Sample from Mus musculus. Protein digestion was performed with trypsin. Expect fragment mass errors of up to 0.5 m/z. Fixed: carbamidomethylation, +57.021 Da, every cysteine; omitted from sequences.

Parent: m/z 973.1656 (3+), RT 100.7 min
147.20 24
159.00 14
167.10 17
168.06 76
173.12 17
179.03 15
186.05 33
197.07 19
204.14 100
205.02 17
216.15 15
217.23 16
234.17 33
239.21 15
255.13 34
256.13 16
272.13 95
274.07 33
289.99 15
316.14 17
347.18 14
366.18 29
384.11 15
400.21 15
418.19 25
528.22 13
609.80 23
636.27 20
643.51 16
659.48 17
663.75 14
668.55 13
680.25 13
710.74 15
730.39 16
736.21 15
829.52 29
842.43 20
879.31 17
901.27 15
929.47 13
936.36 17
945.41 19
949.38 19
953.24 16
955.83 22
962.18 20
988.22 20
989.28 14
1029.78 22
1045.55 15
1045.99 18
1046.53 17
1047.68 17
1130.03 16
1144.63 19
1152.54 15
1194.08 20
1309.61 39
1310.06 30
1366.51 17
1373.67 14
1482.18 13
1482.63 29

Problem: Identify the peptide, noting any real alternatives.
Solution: WISKQQNSHGGFSSTQDTVVALQALSK
Probability correct: 99%
Close rivals: nothing close

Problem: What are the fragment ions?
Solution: 147.20: y1; 216.15: y2-H2O; 217.23: y2-NH3; 234.17: y2; 272.13: a2; 274.07: y5^2; 347.18: y3; 400.21: y4-H2O; 418.19: y4; 643.51: b5; 659.48: y6; 730.39: y7; 829.52: y8; 945.41: b17^2; 1029.78: y10; 1130.03: b21^2; 1144.63: y11; 1309.61: y25^2; 1366.51: y26^2; 1373.67: y13